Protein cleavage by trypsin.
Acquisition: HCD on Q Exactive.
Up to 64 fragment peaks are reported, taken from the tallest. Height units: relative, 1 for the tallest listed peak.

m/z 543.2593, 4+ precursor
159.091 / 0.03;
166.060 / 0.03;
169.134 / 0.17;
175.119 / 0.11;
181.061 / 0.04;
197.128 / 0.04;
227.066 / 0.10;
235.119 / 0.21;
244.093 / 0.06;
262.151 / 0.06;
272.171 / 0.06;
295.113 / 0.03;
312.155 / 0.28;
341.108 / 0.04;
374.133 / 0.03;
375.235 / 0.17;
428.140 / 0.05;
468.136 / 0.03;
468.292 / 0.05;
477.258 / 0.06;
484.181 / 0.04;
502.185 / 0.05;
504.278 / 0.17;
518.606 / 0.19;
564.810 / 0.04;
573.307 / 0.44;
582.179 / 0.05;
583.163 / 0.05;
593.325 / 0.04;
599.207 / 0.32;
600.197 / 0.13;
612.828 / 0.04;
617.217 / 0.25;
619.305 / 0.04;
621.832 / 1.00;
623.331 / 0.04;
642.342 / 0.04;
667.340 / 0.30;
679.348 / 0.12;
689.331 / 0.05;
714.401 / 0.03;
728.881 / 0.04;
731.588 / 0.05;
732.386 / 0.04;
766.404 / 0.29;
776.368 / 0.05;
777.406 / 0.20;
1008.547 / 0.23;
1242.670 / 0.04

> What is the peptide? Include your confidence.
QDNSGDPVDPHK[+114.0429]VYELSR - high, 99%

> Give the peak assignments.
y(1) 175.119, y(2) 262.151, y(3) 375.235, y(4) 504.278, y(5) 667.340, y(6) 766.404, y(7) 1008.547, y(8)²⁺ 573.307, y(9)²⁺ 621.832, y(10)²⁺ 679.348, y(11)²⁺ 728.881, y(12)²⁺ 777.406, y(12)³⁺ 518.606, b(2) 244.093, b(5) 502.185, b(6) 617.217, y(9)-H2O²⁺ 612.828, b(2)-NH3 227.066, b(3)-NH3 341.108, b(4)-NH3 428.140, b(5)-H2O 484.181, b(6)-H2O 599.207, internal-PV-CO 169.134, internal-PV 197.128, internal-PH 235.119, internal-DPV 312.155, internal-DNSG 374.133, internal-PHK[+114.0429] 477.258

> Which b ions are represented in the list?
b2, b5 and b6.